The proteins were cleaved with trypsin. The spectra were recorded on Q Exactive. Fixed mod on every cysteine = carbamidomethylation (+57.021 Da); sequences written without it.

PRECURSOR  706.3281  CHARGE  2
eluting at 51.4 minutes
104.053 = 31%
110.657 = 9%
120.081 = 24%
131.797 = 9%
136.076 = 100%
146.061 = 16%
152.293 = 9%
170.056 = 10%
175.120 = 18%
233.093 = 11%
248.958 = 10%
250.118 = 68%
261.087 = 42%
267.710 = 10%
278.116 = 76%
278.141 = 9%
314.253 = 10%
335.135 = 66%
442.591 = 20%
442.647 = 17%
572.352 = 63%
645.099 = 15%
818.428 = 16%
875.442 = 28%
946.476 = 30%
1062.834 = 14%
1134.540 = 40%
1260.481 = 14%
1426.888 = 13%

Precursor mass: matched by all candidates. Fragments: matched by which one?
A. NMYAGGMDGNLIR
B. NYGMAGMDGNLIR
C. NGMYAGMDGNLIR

The answer is NYGMAGMDGNLIR, option B. Matched b and y fragment ions: 4 for A, 8 for B and 5 for C.

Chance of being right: 99%
Marked peaks: 104.05 is immonium M | 136.08 is immonium Y | 175.12 is y1 | 250.12 is a2 | 261.09 is b2-17 | 278.12 is b2 | 335.14 is b3 | 572.35 is y5 | 818.43 is y7 | 875.44 is y8 | 946.48 is y9 | 1134.54 is y11